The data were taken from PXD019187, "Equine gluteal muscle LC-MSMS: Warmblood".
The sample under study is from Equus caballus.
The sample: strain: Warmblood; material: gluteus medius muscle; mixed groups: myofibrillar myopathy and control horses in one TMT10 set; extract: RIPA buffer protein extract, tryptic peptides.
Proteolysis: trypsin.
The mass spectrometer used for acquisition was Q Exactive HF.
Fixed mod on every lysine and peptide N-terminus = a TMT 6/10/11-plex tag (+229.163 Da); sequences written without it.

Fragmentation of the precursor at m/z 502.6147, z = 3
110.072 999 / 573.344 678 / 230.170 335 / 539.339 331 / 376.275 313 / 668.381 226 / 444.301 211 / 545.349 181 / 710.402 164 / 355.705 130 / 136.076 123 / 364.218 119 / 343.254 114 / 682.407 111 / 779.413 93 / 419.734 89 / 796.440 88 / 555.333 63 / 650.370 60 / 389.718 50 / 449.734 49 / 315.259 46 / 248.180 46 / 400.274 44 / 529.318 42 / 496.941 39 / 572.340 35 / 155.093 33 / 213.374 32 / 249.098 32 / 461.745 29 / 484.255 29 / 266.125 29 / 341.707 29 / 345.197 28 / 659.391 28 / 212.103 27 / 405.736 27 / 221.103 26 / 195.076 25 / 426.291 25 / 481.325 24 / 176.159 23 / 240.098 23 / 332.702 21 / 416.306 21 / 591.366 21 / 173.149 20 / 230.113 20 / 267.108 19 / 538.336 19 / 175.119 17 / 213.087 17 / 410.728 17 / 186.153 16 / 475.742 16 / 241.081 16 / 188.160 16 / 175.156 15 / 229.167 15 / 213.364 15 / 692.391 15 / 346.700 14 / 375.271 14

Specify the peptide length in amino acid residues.
Residue count: 8.

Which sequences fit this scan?
LTEHQEYK (confident, 99%)

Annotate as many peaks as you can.
imm(H) 110.072, b3 573.344, cleaved tag 230.170, y2 539.339, y1 376.275, y3 668.381, b2 444.301, a3 545.349, b4 710.402, b4++ 355.705, imm(Y) 136.076, b1 343.254, a4 682.407, y4-NH3 779.413, b5++ 419.734, y4 796.440, b3-H2O 555.333, y3-H2O 650.370, y4-H2O++ 389.718, a1 315.259, p-NH3+++ 496.941, int(EH-H2O) 249.098, b6++ 484.255, int(HQ) 266.125, b2-H2O 426.291, a2 416.306, int(EH) 267.108, b5-H2O++ 410.728, b6-NH3++ 475.742, b4-H2O 692.391, b4-H2O++ 346.700

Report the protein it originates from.
Titin (TTN, A0A5F5PKC5), residues 24875 to 24882.